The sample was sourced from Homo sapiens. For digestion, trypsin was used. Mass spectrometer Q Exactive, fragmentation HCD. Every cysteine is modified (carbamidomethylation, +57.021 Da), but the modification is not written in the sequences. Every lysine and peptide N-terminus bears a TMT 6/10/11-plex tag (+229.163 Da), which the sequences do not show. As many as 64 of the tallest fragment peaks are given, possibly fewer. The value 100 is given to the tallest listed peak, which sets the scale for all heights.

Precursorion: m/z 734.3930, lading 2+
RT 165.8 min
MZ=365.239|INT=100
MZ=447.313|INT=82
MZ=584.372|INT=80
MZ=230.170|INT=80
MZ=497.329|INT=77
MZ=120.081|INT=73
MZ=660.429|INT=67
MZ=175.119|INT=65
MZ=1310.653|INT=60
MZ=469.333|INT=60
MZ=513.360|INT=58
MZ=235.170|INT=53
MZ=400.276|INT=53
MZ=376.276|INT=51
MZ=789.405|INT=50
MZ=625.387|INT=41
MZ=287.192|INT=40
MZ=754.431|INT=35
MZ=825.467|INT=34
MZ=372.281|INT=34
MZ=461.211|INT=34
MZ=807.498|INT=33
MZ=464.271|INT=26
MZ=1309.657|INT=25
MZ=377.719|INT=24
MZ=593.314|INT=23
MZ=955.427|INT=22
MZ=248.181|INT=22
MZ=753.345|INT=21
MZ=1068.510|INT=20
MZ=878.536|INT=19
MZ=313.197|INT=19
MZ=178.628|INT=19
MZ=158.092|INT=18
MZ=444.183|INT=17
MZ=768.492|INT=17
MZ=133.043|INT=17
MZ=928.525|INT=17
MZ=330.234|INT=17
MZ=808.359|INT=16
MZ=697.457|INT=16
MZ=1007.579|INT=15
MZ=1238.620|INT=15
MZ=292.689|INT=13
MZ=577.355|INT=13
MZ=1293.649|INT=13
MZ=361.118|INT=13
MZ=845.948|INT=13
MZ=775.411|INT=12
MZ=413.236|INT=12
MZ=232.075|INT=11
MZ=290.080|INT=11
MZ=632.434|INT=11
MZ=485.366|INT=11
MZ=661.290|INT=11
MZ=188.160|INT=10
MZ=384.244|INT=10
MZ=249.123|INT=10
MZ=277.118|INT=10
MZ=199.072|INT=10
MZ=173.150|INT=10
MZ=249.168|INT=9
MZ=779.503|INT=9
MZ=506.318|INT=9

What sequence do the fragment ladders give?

With m/z 734.3930 and charge 2+, the precursor has a neutral mass of 1466.771 Da.

y ladder (C-terminus first), start = water + proton (19.018):
y1 175.119: +156.101 = R
y ion 461.211: +286.092 = a gap, not read here
y ion 661.290: +200.079 = a gap that fits A + E (order open)
y ion 808.359: +147.069 = F
y ion 955.427: +147.068 = F
y ion 1068.510: +113.083 = L/I
MH+ minus the last y ion: 399.27 = a gap that fits A + V, or G + L/I, after taking off the terminal +229.16 (order open)

Reading the b ions from the N-terminus, with a proton (1.007) as the start:
b1 287.192: +286.185 = G with the terminal +229.16
b2 400.276: +113.084 = L/I
b3 513.360: +113.084 = L/I
b4 660.429: +147.069 = F
b5 807.498: +147.069 = F
b6 878.536: +71.038 = A
b7 1007.579: +129.043 = E

Together the steps give GLLFFAE[286.092 Da]R, with each open stretch written as its mass. Any L could be I.

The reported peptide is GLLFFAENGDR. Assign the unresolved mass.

286.092 Da is NGD, whose residues add up to 286.091.
Its calculated mass is 1466.772 Da, and the precursor gives 1466.771.

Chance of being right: 99%
Ions assigned:
imm F 120.081
y(1)-NH3 158.092
y(1) 175.119
cleaved tag 230.170
b(1) 287.192
a(2) 372.281
b(2) 400.276
y(4)-NH3 444.183
y(4) 461.211
a(3) 485.366
b(3) 513.360
a(4) 632.434
b(4) 660.429
y(6) 661.290
a(5) 779.503
b(5) 807.498
y(7) 808.359
b(6) 878.536
y(8) 955.427
b(7) 1007.579
y(9) 1068.510